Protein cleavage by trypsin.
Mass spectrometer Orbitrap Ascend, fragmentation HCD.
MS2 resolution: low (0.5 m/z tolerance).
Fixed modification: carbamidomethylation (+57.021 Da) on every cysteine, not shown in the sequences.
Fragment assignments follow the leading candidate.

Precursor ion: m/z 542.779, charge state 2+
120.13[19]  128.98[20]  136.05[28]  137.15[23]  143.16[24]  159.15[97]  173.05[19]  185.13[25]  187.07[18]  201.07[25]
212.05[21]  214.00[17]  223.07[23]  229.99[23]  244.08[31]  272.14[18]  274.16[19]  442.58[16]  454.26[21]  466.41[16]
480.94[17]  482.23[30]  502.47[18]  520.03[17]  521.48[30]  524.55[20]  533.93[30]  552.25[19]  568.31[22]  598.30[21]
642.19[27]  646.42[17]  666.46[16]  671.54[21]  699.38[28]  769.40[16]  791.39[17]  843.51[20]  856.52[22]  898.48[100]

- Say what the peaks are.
  212.05 y2 +GK(+8.01) | 454.26 y4 +EL | 568.31 y5 +N | 898.48 y8 +SGW | 187.07 b2 +SV | 274.16 b3 +S | 533.93 precursor-H2O++

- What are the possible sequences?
  #1 SVSGWNELGK(+8.01) 99%

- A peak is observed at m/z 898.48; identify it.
  Assignment for m/z 898.48: y8, i.e. the last 8 residues (SGWNELGK), charge 1+.